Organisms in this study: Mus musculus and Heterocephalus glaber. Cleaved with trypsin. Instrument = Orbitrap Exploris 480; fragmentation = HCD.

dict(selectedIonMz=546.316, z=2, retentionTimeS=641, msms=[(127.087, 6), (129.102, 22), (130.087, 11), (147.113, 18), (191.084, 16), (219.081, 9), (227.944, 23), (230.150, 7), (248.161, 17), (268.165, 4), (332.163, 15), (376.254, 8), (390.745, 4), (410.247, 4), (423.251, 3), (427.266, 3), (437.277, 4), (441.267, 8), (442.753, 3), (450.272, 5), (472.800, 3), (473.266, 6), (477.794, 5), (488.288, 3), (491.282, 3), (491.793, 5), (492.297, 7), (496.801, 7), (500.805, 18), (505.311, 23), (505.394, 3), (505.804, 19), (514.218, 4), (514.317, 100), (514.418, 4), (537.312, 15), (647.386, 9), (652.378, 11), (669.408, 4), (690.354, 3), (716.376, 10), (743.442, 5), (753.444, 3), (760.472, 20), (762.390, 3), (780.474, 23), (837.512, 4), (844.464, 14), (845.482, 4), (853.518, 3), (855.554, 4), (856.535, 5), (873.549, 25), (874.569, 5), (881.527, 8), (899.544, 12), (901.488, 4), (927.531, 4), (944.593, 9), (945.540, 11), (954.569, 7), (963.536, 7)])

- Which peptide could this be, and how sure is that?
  {"M[Oxidation]ALIRDKTK": 0.99}

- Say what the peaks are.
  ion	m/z
precursor-64(2+)	514.317
y7	873.549
b7-64	780.474
y1-18	129.102
y6	760.472
y1	147.113
y2	248.161
a2	191.084
b3	332.163
precursor-18(2+)	537.312
b7	844.464
y1-17	130.087
b6-64	652.378
b6	716.376
y5	647.386
b2	219.081
y8	944.593
b8-64	881.527
y3	376.254
y2-18	230.150
b8(2+)	473.266
y7-17	856.535
y6-17	743.442
y7(2+)	437.277
b3-64	268.165
y7-18	855.554
y8(2+)	472.800
y4	491.282

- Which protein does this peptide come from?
  Glutathione S-transferase (LOC101714852, G5BC72, Heterocephalus glaber), residues 121 to 129.

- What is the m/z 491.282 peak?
  For m/z 491.282, the assignment is y4: the last 4 residues (DKTK), charge 1+.

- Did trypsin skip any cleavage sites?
  No cut occurred after R5 and K7, so the count is 2.

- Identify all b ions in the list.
  b2, b3, b6, b7 and b8.